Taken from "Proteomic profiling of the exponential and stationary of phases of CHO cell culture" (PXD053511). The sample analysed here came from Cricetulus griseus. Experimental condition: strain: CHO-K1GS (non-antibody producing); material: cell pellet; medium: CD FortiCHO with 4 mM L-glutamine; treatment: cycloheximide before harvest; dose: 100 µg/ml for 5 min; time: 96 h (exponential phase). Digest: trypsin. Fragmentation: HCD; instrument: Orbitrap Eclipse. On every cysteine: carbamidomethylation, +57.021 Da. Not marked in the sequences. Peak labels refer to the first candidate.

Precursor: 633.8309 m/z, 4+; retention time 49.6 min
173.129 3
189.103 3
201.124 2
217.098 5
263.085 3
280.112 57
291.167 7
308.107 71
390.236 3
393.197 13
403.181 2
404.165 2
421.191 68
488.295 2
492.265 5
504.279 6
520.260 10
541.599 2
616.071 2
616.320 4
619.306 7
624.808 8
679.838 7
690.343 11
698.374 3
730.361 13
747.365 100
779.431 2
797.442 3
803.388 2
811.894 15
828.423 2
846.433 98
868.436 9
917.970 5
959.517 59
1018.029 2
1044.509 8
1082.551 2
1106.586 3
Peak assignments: y(4)+ (488.295); y(9)+ (1044.509); y(12)++ +GEK (679.838); y(13)++ +T (730.361); y(14)++ +Y (811.894); y(14)+++ (541.599); y(15)++ +L (868.436); y(16)++ +V (917.970); y(18)++ +TV (1018.029); y(19)++ +E (1082.551); y(22)++++ +PTV (616.071); b(7)+ (698.374); b(8)+ +V (797.442); y(14)-NH3++ (803.388); b(8)-H2O+ (779.431); y(22)++++ isotope (616.320)
Interpretation: APTVETVVLYTGEKPSEQDQGKR
Est. probability: 0.90
Intensity explained: 13%; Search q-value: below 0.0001; Neutral mass: 2531.294 Da
Likely interfering peptide: CFIVGADNVGSK (2+, m/z 633.81): y(3)+ (291.167); b(2)+ (308.107); y(4)+ (390.236); b(3)+ (421.191); y(5)+ (504.279); b(4)+ (520.260); y(6)+ (619.306); y(7)+ (690.343); y(8)+ (747.365); y(9)+ (846.433); y(10)+ (959.517); y(11)+ (1106.586)